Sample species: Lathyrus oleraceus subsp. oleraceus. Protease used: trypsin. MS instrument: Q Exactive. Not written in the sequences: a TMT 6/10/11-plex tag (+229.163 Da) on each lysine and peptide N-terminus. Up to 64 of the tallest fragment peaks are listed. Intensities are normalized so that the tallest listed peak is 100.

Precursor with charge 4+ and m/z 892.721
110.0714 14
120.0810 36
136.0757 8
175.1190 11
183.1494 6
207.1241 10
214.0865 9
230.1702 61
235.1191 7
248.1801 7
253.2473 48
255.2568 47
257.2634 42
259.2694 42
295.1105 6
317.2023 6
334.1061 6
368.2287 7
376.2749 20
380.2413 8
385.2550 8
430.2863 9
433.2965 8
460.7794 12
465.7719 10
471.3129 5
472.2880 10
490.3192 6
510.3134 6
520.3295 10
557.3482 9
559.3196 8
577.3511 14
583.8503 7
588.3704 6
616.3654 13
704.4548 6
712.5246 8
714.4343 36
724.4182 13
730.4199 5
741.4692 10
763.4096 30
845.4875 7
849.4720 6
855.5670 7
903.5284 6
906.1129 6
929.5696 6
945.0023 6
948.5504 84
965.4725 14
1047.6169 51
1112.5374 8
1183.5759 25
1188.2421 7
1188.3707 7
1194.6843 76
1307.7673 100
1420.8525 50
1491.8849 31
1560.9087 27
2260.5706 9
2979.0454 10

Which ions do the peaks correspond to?
imm H: 110.0714
imm F: 120.0810
y1: 175.1190
internal PH-CO: 207.1241
intact tag: 230.1702
internal PH: 235.1191
internal FM(+15.99): 295.1105
internal M(+15.99)EG: 334.1061
y3-NH3: 368.2287
y3: 385.2550
b8-H2O++: 465.7719
b3: 471.3129
y4: 472.2880
y5: 559.3196
b6: 714.4343
y7: 763.4096
b15-NH3++: 845.4875
b16++: 903.5284
b8: 948.5504
y9: 965.4725
b9: 1047.6169
y10: 1112.5374
y11: 1183.5759
b10: 1194.6843
b11: 1307.7673
b12: 1420.8525
b13: 1491.8849
b14-H2O: 1560.9087

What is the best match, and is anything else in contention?
1) GIAAATPHVFLLASQVFM(+15.99)EGVAFSDGFSSPIR	99%

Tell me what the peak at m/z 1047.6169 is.
The peak at m/z 1047.6169 is b9: the first 9 residues (GIAAATPHV), charge 1+.